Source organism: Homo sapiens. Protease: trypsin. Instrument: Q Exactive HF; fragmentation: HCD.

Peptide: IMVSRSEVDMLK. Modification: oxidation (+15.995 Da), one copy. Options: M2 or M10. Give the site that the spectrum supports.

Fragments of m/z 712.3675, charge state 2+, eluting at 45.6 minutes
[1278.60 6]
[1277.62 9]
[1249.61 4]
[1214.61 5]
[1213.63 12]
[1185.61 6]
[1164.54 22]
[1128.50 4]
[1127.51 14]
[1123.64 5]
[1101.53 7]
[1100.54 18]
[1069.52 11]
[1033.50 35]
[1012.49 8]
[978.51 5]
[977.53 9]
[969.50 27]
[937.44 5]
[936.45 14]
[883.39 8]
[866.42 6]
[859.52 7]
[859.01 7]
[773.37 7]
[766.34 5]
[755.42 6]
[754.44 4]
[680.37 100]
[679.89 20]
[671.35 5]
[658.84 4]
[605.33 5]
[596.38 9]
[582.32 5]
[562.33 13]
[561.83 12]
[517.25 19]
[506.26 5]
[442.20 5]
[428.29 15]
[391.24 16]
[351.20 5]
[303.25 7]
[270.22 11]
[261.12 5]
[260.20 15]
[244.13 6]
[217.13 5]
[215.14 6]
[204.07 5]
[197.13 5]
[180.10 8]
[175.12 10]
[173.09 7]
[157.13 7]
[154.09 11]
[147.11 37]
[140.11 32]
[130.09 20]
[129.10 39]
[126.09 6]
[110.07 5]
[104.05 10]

Ion evidence (y(3)+ at 391.24, b(9)++ at 517.25 and b(9)+ at 1033.50) fits M2, not M10. The residue carrying it is M2: IM(ox)VSRSEVDMLK.

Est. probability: 0.99
What each peak is: 104.05 imm(M) | 129.10 y(1)-H2O+ | 130.09 y(1)-NH3+ | 147.11 y(1)+ | 197.13 b(2)-CH4SO+ | 260.20 y(2)+ | 261.12 b(2)+ | 391.24 y(3)+ | 506.26 y(4)+ | 517.25 b(9)++ | 605.33 y(5)+ | 680.37 precursor-CH4SO++ | 969.50 b(9)-CH4SO+ | 1033.50 b(9)+ | 1100.54 b(10)-CH4SO+ | 1164.54 b(10)+ | 1213.63 b(11)-CH4SO+ | 1277.62 b(11)+